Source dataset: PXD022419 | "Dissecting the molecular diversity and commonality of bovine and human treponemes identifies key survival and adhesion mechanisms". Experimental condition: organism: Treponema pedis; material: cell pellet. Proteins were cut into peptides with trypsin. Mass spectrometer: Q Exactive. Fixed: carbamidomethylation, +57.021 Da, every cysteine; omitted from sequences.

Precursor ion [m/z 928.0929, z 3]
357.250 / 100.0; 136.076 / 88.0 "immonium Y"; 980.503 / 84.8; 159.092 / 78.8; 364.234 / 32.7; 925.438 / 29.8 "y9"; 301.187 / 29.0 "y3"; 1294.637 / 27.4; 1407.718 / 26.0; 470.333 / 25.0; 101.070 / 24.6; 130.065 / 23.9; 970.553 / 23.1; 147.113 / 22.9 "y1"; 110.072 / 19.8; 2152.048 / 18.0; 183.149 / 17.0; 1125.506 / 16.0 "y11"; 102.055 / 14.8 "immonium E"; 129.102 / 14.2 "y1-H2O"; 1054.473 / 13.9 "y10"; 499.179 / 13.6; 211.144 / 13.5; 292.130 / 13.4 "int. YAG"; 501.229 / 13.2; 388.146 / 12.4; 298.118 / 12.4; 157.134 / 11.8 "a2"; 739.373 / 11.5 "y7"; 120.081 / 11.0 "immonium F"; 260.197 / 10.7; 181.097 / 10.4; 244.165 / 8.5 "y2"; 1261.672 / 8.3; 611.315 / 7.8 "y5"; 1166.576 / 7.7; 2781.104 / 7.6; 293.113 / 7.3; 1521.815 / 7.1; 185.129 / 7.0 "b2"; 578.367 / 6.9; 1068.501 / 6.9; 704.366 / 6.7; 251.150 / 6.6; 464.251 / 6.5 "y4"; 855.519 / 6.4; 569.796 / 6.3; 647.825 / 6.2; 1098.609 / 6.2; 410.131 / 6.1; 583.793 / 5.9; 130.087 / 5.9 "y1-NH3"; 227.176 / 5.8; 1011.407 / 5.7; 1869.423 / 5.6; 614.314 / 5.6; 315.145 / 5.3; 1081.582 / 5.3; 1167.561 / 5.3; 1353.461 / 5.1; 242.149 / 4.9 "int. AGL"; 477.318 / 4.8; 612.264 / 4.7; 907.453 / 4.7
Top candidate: ALSDACTYAGLEYEIAEGEGAFYGPK
Assignment confidence: 90%
Mods: only the fixed ones
Elemental formula: C124H180N28O43S
Calculated mass: 2781.2480 Da
Precursor error: +3.2 ppm
Matched intensity: 30%
Backbone bonds with an ion: 10 of 25
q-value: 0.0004
Protein: Threonine--tRNA ligase (thrS, S5ZK57)
Protein positions: 363-388
Neutral mass: 2781.257 Da
Stretches of unproven order: A1-L2, S3-I15, G18-E19, G20-A21